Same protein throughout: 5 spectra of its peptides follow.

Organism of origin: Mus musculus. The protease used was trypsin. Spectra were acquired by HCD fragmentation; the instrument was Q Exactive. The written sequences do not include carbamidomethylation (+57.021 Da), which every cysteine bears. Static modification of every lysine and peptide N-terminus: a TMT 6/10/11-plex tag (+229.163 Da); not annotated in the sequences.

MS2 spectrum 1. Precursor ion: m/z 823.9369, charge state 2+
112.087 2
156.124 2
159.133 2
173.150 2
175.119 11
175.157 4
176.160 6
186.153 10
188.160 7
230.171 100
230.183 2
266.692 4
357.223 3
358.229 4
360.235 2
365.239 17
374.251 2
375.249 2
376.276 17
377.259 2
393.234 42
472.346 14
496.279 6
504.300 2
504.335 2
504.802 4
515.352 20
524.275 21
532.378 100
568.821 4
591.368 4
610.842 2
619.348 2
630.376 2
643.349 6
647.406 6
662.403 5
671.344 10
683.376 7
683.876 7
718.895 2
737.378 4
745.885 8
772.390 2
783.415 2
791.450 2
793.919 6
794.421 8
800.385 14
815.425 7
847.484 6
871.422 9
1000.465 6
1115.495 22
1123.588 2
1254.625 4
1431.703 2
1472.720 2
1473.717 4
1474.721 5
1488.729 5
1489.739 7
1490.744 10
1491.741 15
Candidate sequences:
1. YMFEAEDKR (confidence 0.99)
Assignments: 112.087 (imm. R-NH3); 175.119 (y1); 230.171 (cleaved tag); 365.239 (a1); 393.234 (b1); 496.279 (a2); 515.352 (y2-NH3); 524.275 (b2); 532.378 (y2); 630.376 (y3-NH3); 643.349 (a3); 647.406 (y3); 671.344 (b3); 772.390 (a4); 800.385 (b4); 815.425 (parent-NH3^2+); 847.484 (y5); 871.422 (b5); 1000.465 (b6); 1115.495 (b7); 1123.588 (y7); 1254.625 (y8)

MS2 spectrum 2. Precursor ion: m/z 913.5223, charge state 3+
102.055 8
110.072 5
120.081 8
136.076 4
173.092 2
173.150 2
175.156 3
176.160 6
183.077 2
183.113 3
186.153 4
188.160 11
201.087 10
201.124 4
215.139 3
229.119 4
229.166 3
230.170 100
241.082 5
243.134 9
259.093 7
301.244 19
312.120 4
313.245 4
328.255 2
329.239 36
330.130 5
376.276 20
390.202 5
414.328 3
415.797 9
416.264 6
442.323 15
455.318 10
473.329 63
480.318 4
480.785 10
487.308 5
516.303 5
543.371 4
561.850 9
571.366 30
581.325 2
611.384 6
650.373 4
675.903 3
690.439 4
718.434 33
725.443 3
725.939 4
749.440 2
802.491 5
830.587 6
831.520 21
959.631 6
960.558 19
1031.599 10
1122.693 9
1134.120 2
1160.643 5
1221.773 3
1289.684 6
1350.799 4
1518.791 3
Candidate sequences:
1. VIEFLEAEEVEVYEKPK (confidence 0.99)
Assignments: 102.055 (imm. E); 120.081 (imm. F); 136.076 (imm. Y); 173.092 (internal-EA-CO); 183.077 (internal-EA-H2O); 201.087 (internal-EA); 201.124 (internal-EV-CO); 215.139 (internal-IE-CO); 229.119 (internal-EV); 230.170 (cleaved tag); 241.082 (internal-EE-H2O); 243.134 (internal-IE); 259.093 (internal-EE); 301.244 (a1); 312.120 (internal-EAE-H2O); 329.239 (b1); 330.130 (internal-EAE); 376.276 (y1); 390.202 (internal-IEF); 414.328 (a2); 415.797 (y3^2+); 442.323 (b2); 455.318 (y2-H2O); 473.329 (y2); 480.318 (y4^2+); 487.308 (internal-EK); 543.371 (a3); 561.850 (y5^2+); 571.366 (b3); 611.384 (y6^2+); 650.373 (internal-YEK); 675.903 (y7^2+); 690.439 (a4); 718.434 (b4); 725.443 (y8^2+); 725.939 (y8^2+ isotope); 749.440 (internal-VYEK); 830.587 (y3); 831.520 (b5); 959.631 (y4); 960.558 (b6); 1031.599 (b7); 1122.693 (y5); 1160.643 (b8); 1221.773 (y6); 1289.684 (b9); 1350.799 (y7)

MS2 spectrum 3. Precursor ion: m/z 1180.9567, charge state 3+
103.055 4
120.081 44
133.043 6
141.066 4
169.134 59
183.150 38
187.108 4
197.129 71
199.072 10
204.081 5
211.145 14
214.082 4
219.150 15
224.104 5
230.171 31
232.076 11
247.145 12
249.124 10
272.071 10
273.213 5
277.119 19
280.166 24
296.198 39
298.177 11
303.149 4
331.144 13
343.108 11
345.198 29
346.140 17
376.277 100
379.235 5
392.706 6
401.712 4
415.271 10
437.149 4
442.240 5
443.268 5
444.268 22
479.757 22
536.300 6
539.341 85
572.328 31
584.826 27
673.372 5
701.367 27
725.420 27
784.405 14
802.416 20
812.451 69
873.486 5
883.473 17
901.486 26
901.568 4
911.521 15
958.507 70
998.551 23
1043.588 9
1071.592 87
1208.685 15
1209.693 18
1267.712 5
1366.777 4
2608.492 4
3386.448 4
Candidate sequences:
1. DVQETVGLPVVFECAVSGSEPISVSWYK (confidence 0.99)
Assignments: 120.081 (imm. F); 133.043 (imm. C(cam)); 169.134 (internal-PV-CO); 183.150 (internal-LP-CO); 187.108 (internal-VS); 197.129 (internal-PV); 204.081 (internal-CA-CO); 211.145 (internal-LP); 219.150 (internal-VF-CO); 230.171 (cleaved tag); 232.076 (internal-CA); 247.145 (internal-VF); 249.124 (internal-FE-CO); 277.119 (internal-FE); 280.166 (internal-PIS-H2O); 296.198 (internal-PVV); 298.177 (internal-PIS); 331.144 (internal-CAV); 345.198 (b1); 376.277 (y1); 437.149 (internal-FEC); 443.268 (internal-PVVF); 444.268 (b2); 539.341 (y2); 572.328 (b3); 673.372 (a4); 701.367 (b4); 725.420 (y3); 784.405 (b5-H2O); 802.416 (b5); 812.451 (y4); 873.486 (a6); 883.473 (b6-H2O); 901.486 (b6); 911.521 (y5); 958.507 (b7); 998.551 (y6); 1071.592 (b8); 1208.685 (y8); 1209.693 (y8 isotope); 1267.712 (b10); 1366.777 (b11)

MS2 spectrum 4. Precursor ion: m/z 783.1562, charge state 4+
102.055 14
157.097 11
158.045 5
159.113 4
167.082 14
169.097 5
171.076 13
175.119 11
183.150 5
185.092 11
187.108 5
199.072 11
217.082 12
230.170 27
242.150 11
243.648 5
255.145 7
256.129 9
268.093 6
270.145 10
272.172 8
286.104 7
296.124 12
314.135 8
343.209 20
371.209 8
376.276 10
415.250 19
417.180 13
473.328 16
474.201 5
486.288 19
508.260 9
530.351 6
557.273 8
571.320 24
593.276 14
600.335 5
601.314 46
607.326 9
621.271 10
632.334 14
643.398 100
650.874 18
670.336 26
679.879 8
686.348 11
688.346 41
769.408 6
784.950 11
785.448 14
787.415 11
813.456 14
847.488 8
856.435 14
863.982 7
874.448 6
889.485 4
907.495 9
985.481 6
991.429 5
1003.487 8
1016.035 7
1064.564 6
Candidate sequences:
1. NAADSVSEPSESTGPITVKDDVEAPR (confidence 0.99)
Assignments: 102.055 (imm. E); 157.097 (internal-PS-CO); 159.113 (internal-SV-CO); 167.082 (internal-PS-H2O); 169.097 (internal-AP); 175.119 (y1); 185.092 (internal-PS); 187.108 (internal-SV); 199.072 (internal-SE-H2O); 217.082 (internal-SE); 230.170 (cleaved tag); 255.145 (y2-NH3); 256.129 (internal-TGP); 272.172 (y2); 296.124 (internal-SEP-H2O); 314.135 (internal-SEP); 343.209 (y3); 415.250 (b2); 486.288 (b3); 571.320 (y5); 601.314 (b4); 670.336 (b5-H2O); 679.879 (y10^2+); 686.348 (y6); 688.346 (b5); 769.408 (b6-H2O); 784.950 (y12^2+); 785.448 (y12^2+ isotope); 787.415 (b6); 813.456 (y13^2+); 856.435 (b7-H2O); 863.982 (y14^2+); 874.448 (b7); 907.495 (y15^2+); 985.481 (b8-H2O); 1003.487 (b8)

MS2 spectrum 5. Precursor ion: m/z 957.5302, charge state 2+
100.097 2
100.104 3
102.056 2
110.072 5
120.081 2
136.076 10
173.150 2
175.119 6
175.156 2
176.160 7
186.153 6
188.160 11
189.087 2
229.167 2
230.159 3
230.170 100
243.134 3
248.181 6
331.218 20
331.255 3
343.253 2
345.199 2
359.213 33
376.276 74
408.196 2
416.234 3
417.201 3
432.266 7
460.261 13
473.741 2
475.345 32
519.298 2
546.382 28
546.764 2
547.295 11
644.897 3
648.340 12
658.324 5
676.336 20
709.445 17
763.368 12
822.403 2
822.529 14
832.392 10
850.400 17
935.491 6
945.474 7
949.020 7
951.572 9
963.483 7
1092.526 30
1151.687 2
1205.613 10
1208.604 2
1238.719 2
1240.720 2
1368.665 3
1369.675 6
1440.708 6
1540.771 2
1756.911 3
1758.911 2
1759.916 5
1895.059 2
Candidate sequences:
1. ETSESSLELYAVK (confidence 0.99)
Assignments: 102.056 (imm. E); 136.076 (imm. Y); 189.087 (internal-TS); 230.170 (cleaved tag); 243.134 (internal-LE); 331.218 (a1); 359.213 (b1); 376.276 (y1); 417.201 (internal-ESSL); 432.266 (a2); 460.261 (b2); 475.345 (y2); 519.298 (a3); 546.382 (y3); 547.295 (b3); 648.340 (a4); 658.324 (b4-H2O); 676.336 (b4); 709.445 (y4); 763.368 (b5); 822.403 (a6); 822.529 (y5); 832.392 (b6-H2O); 850.400 (b6); 935.491 (a7); 945.474 (b7-H2O); 949.020 (parent-NH3^2+); 951.572 (y6); 963.483 (b7); 1092.526 (b8); 1151.687 (y8); 1205.613 (b9); 1238.719 (y9); 1368.665 (b10)

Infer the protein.
Titin (Ttn, A2ASS6).